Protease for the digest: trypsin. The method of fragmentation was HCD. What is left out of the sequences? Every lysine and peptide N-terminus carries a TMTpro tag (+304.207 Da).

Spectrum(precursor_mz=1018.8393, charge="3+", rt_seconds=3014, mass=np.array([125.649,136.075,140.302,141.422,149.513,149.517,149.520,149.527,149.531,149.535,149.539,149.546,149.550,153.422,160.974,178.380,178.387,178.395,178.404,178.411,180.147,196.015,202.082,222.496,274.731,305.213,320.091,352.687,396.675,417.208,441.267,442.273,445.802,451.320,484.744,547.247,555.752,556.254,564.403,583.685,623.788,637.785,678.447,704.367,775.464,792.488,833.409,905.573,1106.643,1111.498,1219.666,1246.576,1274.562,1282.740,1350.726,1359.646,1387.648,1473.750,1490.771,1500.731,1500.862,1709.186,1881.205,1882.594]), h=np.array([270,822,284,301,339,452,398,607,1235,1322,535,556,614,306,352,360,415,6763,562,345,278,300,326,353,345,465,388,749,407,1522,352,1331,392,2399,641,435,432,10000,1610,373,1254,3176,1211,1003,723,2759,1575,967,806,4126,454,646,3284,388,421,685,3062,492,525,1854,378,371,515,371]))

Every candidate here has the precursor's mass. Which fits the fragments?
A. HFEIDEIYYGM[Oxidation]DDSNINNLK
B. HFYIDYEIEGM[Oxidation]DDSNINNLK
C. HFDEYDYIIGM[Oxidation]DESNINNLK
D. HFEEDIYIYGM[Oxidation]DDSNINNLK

C: HFDEYDYIIGM[Oxidation]DESNINNLK. Matched fragment ions of the b and y series: 7 for A, 7 for B, 18 for C and 7 for D.

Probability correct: 0.99
Fragment ions: 136.08 [immonium Y] | 202.08 [int SN] | 305.21 [whole tag] | 320.09 [int GM[Oxidation]D] | 352.69 [b3++] | 417.21 [b4++] | 442.27 [b1] | 451.32 [y1] | 547.25 [b6-H2O++] | 556.25 [b6++] | 564.40 [y2] | 637.79 [b7++] | 678.45 [y3] | 704.37 [b3] | 775.46 [y4-NH3] | 792.49 [y4] | 833.41 [b4] | 905.57 [y5] | 1106.64 [y7] | 1111.50 [b6] | 1246.58 [a7] | 1274.56 [b7] | 1350.73 [y9] | 1359.65 [a8] | 1387.65 [b8] | 1490.77 [y11-CH4SO] | 1500.73 [b9]